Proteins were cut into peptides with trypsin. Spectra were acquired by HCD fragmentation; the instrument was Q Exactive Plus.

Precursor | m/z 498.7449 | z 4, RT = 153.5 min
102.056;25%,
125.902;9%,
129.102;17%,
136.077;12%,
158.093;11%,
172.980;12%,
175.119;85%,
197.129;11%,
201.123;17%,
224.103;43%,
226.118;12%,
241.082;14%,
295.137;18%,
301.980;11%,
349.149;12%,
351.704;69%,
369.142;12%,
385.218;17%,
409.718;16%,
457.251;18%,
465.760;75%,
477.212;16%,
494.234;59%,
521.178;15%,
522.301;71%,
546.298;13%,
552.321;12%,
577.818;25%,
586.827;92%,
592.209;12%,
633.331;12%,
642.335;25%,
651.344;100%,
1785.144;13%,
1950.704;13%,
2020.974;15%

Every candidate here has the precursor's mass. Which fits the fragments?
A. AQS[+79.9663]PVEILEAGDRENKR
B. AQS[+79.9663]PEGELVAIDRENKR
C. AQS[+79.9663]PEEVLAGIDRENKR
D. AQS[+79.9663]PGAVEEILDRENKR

(D)
b and y ions matched: 3 for A, 4 for B, 4 for C and 9 for D.

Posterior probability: 99%
Ions assigned:
* 102.056 = imm E
* 158.093 = y_1-NH3
* 175.119 = y_1
* 226.118 = PGA internal
* 351.704 = y_5^2+
* 385.218 = LDR internal
* 465.760 = y_7^2+
* 521.178 = b_5
* 522.301 = y_8^2+
* 546.298 = y_4
* 577.818 = y_9-H2O^2+
* 586.827 = y_9^2+
* 592.209 = b_6
* 642.335 = y_10-H2O^2+
* 651.344 = y_10^2+